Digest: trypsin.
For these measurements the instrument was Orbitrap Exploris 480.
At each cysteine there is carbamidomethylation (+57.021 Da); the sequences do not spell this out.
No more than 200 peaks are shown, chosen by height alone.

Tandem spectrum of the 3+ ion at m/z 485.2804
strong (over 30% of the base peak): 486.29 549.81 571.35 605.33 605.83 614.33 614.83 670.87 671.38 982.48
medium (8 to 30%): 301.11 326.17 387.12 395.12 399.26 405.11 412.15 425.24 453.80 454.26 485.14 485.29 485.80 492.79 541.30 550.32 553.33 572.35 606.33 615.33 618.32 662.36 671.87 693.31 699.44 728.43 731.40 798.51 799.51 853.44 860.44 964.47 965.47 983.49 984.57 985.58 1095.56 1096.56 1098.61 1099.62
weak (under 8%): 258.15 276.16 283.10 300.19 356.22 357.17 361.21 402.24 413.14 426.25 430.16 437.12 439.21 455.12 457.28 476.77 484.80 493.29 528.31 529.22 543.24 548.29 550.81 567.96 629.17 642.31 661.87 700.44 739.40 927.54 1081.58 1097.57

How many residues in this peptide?
13 residues in total.

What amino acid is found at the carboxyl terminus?
Lysine (K)

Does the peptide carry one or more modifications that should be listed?
No, nothing to report.

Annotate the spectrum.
{"361.21": "y3+", "571.35": "y5+", "699.44": "y6+", "798.51": "y7+", "927.54": "y8+", "984.57": "y9+", "492.79": "y9++", "1098.61": "y10+", "549.81": "y10++", "614.33": "y11++", "670.87": "y12++", "356.22": "b3+", "553.33": "y5-H2O+", "1081.58": "y10-NH3+", "541.30": "y10-NH3++", "605.33": "y11-H2O++", "661.87": "y12-H2O++", "662.36": "y12-NH3++", "283.10": "ENG-H2O internal", "301.11": "ENG internal", "326.17": "PLD internal", "357.17": "LEN internal", "425.24": "PLDV internal", "430.16": "ENGE internal", "454.26": "EVKP internal", "493.29": "y9++ isotope", "550.32": "y10++ isotope", "550.81": "y10++ 2nd isotope", "605.83": "y11-H2O++ isotope", "606.33": "y11-H2O++ 2nd isotope", "614.83": "y11++ isotope", "615.33": "y11++ 2nd isotope", "671.38": "y12++ isotope", "671.87": "y12++ 2nd isotope", "985.58": "y9+ isotope", "1099.62": "y10+ isotope"}

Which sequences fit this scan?
1. ILENGEVKPLDVK [0.99]

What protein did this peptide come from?
Co-chaperonin GroES (groES, P0A6G1), residues 48 to 60.

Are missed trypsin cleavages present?
There are none.